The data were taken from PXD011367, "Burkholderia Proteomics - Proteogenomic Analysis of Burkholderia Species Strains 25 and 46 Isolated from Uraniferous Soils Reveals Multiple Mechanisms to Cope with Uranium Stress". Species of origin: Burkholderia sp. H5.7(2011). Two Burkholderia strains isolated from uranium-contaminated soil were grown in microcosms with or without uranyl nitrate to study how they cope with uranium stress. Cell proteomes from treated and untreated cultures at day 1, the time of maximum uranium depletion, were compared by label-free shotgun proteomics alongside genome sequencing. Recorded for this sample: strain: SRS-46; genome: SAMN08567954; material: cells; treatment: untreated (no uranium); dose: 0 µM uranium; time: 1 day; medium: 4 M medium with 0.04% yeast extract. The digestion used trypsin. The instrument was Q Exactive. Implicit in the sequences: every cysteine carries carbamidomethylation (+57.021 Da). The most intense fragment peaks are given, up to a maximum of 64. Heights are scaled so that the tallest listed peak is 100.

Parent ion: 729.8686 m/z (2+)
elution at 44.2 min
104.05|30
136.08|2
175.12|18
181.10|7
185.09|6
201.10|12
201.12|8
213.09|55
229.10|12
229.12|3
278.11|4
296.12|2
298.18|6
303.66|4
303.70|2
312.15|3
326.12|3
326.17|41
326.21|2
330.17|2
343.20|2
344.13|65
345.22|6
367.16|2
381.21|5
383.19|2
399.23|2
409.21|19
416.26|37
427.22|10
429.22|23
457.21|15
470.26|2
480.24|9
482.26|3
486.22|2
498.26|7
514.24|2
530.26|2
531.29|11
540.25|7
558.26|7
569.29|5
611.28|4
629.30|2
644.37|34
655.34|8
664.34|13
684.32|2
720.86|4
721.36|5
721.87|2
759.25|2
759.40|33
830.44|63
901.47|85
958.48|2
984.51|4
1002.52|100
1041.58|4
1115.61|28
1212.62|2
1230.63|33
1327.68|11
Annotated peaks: 104.05 = imm M | 175.12 = y1 | 185.09 = int PD-CO | 201.10 = a2 | 201.12 = int DL-CO | 213.09 = int PD | 229.10 = b2 | 229.12 = int DL | 312.15 = int DLT-H2O | 326.12 = b3-H2O | 326.17 = int PDL | 330.17 = int DLT | 344.13 = b3 | 345.22 = y3 | 416.26 = y4 | 427.22 = int PDLT | 429.22 = a4 | 457.21 = b4 | 498.26 = int PDLTA | 531.29 = y5 | 540.25 = b5-H2O | 558.26 = b5 | 569.29 = int PDLTAA | 611.28 = b6-H2O | 629.30 = b6 | 644.37 = y6 | 655.34 = y13-H2O²⁺ | 664.34 = y13²⁺ | 720.86 = parent-H2O²⁺ | 721.36 = parent-H2O²⁺ 13C | 759.40 = y7 | 830.44 = y8 | 901.47 = y9 | 984.51 = y10-H2O | 1002.52 = y10 | 1115.61 = y11 | 1212.62 = y12-H2O | 1230.63 = y12 | 1327.68 = y13
Rank 1: MPDLTAADLDAAVR (almost certain)
Chemical formula: C61H103N17O22S
Theoretical neutral mass: 1457.7184 Da
Precursor error: +2.9 ppm
Intensity explained: 90%
Bonds covered: 12 of 13
Observed mass: 1457.723 Da
Order not fixed by the main ion series: A12-V13